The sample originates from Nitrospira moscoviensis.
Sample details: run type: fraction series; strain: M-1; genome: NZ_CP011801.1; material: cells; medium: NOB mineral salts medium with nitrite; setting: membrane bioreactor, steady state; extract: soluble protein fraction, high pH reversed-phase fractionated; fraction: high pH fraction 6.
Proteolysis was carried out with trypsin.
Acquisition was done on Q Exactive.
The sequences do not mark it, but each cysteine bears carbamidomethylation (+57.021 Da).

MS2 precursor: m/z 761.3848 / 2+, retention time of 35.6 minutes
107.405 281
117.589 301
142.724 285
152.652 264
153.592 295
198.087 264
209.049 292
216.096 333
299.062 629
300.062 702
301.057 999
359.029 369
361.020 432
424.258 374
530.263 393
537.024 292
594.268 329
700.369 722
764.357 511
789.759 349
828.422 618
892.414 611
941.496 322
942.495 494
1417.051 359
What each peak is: 700.369 y7-CH4SO, 892.414 y8, 764.357 y7, 594.268 y5
Peptide call: LTNTSIQGISGQM(ox)R
Certainty: low
Observed mass: 1520.755 Da